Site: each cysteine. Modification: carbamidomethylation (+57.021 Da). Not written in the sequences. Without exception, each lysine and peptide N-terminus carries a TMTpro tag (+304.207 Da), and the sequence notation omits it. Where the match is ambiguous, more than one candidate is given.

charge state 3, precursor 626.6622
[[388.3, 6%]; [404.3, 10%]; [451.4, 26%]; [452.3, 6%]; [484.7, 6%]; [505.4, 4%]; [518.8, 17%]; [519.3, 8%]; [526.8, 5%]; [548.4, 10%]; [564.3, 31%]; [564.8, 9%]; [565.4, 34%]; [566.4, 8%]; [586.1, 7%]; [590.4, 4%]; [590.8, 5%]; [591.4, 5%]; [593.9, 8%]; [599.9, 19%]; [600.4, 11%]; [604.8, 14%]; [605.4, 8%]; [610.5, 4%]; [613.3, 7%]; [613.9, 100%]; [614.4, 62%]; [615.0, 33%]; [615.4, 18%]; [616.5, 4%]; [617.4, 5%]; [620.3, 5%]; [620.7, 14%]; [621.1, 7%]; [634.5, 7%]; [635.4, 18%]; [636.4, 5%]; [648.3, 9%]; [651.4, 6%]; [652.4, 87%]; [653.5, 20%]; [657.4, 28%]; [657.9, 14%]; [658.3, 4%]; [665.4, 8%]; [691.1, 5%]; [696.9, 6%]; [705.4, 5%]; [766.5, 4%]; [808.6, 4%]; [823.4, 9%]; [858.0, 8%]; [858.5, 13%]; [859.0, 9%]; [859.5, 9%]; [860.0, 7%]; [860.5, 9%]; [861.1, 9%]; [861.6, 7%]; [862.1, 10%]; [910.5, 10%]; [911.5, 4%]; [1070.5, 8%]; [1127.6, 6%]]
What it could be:
  VTCTGSCGVSNK, confident, 99%
Modifications: only the fixed ones; Error: +0.8 ppm; Backbone bonds with an ion: 11 of 11; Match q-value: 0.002; From protein: Arrestin domain-containing protein 1 (ARRDC1, H9ZFD9); Location: 43-54; Observed mass: 1876.965 Da
Peak labels: 451.4 = y(1), 565.4 = y(2), 652.4 = y(3), 808.6 = y(5), 484.7 = y(6)++, 404.3 = b(1), 505.4 = b(2), 665.4 = b(3), 766.5 = b(4), 823.4 = b(5), 910.5 = b(6), 1070.5 = b(7), 1127.6 = b(8), 564.3 = b(8)++, 613.9 = b(9)++, 657.4 = b(10)++, 634.5 = y(3)-H2O, 635.4 = y(3)-NH3, 526.8 = b(7)-H2O++, 604.8 = b(9)-H2O++, 705.4 = b(11)-H2O++, 620.7 = precursor-H2O+++, 452.3 = y(1) M+1, 566.4 = y(2) M+1, 636.4 = y(3)-NH3 M+1, 653.5 = y(3) M+1, 911.5 = b(6) M+1

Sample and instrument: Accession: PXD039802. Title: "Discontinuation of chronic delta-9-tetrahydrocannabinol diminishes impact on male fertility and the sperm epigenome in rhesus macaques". The sample derives from Macaca mulatta. Experimental condition: run type: fraction series; material: seminal fluid; mixed conditions: pre-THC, moderate THC, heavy THC and post-discontinuation samples plus pooled reference. The proteins were cleaved with trypsin. The data come from Orbitrap Fusion. The fragment scans are low resolution (about ±0.5 m/z).